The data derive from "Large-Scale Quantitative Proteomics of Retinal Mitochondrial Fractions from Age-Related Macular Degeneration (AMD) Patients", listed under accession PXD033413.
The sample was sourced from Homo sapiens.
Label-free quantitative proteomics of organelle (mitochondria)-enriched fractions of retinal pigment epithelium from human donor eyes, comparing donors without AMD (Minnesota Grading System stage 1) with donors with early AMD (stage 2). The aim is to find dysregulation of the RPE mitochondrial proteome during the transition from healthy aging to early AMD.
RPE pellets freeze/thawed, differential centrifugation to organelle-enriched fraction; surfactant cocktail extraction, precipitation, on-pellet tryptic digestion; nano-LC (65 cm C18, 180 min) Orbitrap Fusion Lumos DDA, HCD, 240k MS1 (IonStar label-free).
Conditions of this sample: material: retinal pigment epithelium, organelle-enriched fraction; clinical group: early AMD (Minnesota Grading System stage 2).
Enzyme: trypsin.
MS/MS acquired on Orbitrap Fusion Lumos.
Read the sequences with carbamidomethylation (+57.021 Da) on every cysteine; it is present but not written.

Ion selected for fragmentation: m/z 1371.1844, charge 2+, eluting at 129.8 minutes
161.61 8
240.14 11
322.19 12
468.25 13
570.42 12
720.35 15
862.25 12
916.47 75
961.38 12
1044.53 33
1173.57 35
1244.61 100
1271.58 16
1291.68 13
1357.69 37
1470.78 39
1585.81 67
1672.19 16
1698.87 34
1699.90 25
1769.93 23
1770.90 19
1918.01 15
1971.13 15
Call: [-17.0265]-QKEVNENFAIDLIAEQPVSEVETR
Reliability: very high
Molecular formula: C119H189N31O43 | Calculated mass: 2740.3556 Da | Error: -0.5 ppm | Backbone bonds with an ion: 12 of 23 | Organism: Homo sapiens | Order taken from the database: Q1-K2, E3-V4, N5-F8, P17-V18, S19-R24
Annotation: 720.35 -> y6; 916.47 -> y8 +PV; 1044.53 -> y9 +Q; 1173.57 -> y10 +E; 1244.61 -> y11 +A; 1357.69 -> y12 +I; 1470.78 -> y13 +L; 1585.81 -> y14 +D; 1698.87 -> y15 +I; 1769.93 -> y16 +A; 240.14 -> b2 +[-17.0265]-QK; 468.25 -> b4 +EV; 1271.58 -> b11